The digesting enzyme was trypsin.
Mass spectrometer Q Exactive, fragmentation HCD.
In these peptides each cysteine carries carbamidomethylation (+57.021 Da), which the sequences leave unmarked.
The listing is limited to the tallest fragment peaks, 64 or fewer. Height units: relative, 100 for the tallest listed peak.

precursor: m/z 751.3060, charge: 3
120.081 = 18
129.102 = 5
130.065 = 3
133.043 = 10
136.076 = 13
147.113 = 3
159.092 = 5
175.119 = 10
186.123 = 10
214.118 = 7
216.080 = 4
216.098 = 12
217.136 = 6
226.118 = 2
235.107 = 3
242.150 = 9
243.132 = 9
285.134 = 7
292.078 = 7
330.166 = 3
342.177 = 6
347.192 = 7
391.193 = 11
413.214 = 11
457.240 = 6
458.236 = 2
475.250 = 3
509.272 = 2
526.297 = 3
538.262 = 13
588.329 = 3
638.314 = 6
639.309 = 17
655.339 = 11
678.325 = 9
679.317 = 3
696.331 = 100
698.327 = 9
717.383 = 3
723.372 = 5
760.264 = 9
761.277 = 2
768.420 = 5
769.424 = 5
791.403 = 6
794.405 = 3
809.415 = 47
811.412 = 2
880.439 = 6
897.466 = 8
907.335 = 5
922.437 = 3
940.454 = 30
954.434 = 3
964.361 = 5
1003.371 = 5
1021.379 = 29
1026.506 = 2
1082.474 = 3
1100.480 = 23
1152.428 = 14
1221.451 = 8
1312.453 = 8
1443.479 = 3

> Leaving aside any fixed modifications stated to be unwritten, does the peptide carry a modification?
Yes. What should be reported: deamidation on N4.

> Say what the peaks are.
y1 (175.119); y3 (391.193); y4 (538.262); y5 (639.309); y6 (696.331); y7 (809.415); y8 (940.454); y9 (1100.480); b2 (285.134); b7 (760.264); b8 (907.335); b9 (964.361); b10 (1021.379); b11 (1152.428); b12 (1312.453); b13 (1443.479); y6-H2O (678.325); y7-H2O (791.403); y8-H2O (922.437); y9-H2O (1082.474); b10-H2O (1003.371); FS internal (235.107); MC internal (292.078); Imm-F (120.081); Imm-C(cam) (133.043)

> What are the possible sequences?
FHGN(deam)GMDFGGMCMLGTFSER (confidence 90%)

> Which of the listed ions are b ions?
b2, b7, b8, b9, b10, b11, b12 and b13.

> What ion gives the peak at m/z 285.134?
The peak at m/z 285.134 is assigned to b2, which represents the first 2 residues (FH), charge 1+.

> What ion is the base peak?
m/z 696.331 is identified as y6, representing the last 6 residues (GTFSER), charge 1+.